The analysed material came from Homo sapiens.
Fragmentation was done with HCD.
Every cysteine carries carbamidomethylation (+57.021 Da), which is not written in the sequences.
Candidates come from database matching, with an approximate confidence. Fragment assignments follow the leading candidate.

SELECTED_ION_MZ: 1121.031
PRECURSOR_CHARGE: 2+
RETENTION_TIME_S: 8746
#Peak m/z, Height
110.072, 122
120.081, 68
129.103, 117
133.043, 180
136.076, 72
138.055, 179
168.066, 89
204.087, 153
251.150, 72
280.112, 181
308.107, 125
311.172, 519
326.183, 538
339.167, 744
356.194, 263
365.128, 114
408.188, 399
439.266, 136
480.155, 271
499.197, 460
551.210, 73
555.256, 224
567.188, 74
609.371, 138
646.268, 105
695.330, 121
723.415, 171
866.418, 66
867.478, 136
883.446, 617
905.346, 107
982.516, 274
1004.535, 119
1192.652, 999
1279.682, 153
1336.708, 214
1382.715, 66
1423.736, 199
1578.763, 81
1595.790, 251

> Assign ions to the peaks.
| m/z | ion |
|---|---|
| 326.183 | y3 +HGI |
| 439.266 | y4 +I |
| 609.371 | y6 +GL |
| 723.415 | y7 +N |
| 883.446 | y8 +C |
| 982.516 | y9 +V |
| 1192.652 | y11 +PL |
| 1279.682 | y12 +S |
| 1336.708 | y13 +G |
| 1423.736 | y14 +S |
| 1595.790 | y16 +GD |
| 339.167 | b4 |
| 499.197 | b5 +C |
| 646.268 | b6 +F |
| 905.346 | b9 +GDS |
| 866.418 | y8-NH3 |
| 1578.763 | y16-NH3 |
| 311.172 | a4 |
| 251.150 | int(IH) |
| 280.112 | int(CF-CO) |
| 308.107 | int(CF) |
| 365.128 | int(CFG) |
| 480.155 | int(CFGD) |
| 110.072 | Imm-H |
| 120.081 | Imm-F |
| 133.043 | Imm-C(cam) |

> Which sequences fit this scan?
[-17.0265]-QAGVCFGDSGSPLVCNGLIHGI
Match confidence: 0.99
Alternatives: none